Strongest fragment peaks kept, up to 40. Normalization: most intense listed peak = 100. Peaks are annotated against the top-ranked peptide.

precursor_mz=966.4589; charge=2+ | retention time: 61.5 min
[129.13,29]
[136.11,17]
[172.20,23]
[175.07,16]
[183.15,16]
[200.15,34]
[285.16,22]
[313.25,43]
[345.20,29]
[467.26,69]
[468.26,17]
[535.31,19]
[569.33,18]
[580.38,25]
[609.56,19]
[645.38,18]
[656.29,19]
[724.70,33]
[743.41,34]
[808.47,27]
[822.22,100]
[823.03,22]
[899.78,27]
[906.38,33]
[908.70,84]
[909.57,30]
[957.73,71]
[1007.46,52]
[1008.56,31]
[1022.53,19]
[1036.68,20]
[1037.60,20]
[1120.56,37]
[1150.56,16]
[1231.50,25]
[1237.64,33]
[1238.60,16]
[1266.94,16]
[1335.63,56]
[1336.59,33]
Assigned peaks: y1-H2O = 129.13, Y immonium = 136.11, a2 = 172.20, b2-NH3 = 183.15, b2 = 200.15, a3 = 285.16, b3 = 313.25, y3 = 345.20, b5-NH3 = 467.26, b5-NH3 isotope = 468.26, y5 = 569.33, b6-NH3 = 580.38, y7-H3PO4 = 645.38, y6 = 656.29, y13^2+ = 724.70, y7 = 743.41, y8-H3PO4 = 808.47, y8 = 906.38, precursor-H2O^2+ = 957.73, y9 = 1007.46, y9 isotope = 1008.56, y10-H3PO4 = 1022.53, y10 = 1120.56, y11-H3PO4 = 1150.56, y11-NH3 = 1231.50, y12-H3PO4 = 1237.64, y12-H3PO4 isotope = 1238.60, y12 = 1335.63, y12 isotope = 1336.59
Ranked matches:
1. QALNGLSQLTYSSGS(+79.97)PTK (probable)
Mods: phosphorylation on S15 | Chemical formula: C79H131N22O32P | Calculated mass: 1930.9037 Da | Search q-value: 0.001 | From protein: Uveal autoantigen with coiled-coil domains and ankyrin repeats (Uaca, Q8CGB3) | Residues: 1328-1345 | Residues the ladder does not order: Q1-A2, N4-G5, S7-Q8, G14-S15, P16-K18

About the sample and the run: Sample: Mus musculus. Sample conditions: strain: TX1072 female embryonic stem cell line or derived clone; material: embryonic stem cell nuclear extract; extract: anti-FLAG immunoprecipitation, on-bead digest. Protein digestion was performed with trypsin. Instrument: Orbitrap Fusion (fragmentation by HCD). The fragment scans are low resolution (about ±0.5 m/z).